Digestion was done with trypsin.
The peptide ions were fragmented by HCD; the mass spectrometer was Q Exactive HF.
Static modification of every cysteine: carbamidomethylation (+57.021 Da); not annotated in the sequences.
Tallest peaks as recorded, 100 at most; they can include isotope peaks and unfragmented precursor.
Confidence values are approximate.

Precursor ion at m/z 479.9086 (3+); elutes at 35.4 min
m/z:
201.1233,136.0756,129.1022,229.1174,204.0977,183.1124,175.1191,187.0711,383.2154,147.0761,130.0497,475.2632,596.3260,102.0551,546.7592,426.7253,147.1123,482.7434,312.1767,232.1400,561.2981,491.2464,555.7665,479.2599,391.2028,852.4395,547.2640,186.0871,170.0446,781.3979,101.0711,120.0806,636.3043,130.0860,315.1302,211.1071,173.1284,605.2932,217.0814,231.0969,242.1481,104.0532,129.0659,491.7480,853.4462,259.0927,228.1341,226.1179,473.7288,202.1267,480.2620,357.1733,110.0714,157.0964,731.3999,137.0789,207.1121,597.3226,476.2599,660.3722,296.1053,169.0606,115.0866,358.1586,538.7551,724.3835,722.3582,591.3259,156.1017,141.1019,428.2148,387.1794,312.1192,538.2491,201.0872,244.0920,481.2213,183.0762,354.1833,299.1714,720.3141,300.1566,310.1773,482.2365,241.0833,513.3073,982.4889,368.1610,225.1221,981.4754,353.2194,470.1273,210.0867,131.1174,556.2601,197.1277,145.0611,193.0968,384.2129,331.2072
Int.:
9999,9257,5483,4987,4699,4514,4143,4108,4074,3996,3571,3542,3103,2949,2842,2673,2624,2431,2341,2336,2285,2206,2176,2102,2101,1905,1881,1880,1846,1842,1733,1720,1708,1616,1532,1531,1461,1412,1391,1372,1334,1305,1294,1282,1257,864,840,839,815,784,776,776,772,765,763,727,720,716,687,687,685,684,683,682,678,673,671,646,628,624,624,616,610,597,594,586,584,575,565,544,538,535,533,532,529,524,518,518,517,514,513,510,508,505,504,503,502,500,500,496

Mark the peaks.
175.1191 → y1
312.1767 → y2
383.2154 → y3
596.3260 → y5
724.3835 → y6
781.3979 → y7
391.2028 → y7(2+)
852.4395 → y8
426.7253 → y8(2+)
981.4754 → y9
491.2464 → y9(2+)
555.7665 → y10(2+)
605.2932 → y11(2+)
229.1174 → b2
354.1833 → y6-NH3(2+)
482.2365 → y9-H2O(2+)
546.7592 → y10-H2O(2+)
211.1071 → b2-H2O
310.1773 → b3-H2O
102.0551 → a1
201.1233 → a2
358.1586 → internal-VEE
101.0711 → immonium Q
110.0714 → immonium H
202.1267 → a2 M+1
491.7480 → y9(2+) M+1
547.2640 → y10-H2O(2+) M+1
853.4462 → y8 M+1

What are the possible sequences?
1. EVVEEAGQNVAHR (prob. 0.99)

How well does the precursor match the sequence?
Theoretical m/z = 479.9075, thus error = +2.2 ppm.

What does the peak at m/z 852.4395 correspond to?
The peak at m/z 852.4395 comes from y8, that is, the last 8 residues (AGQNVAHR), charge 1+.

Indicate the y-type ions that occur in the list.
y1, y2, y3, y5, y6, y7, y8, y9, y10 and y11.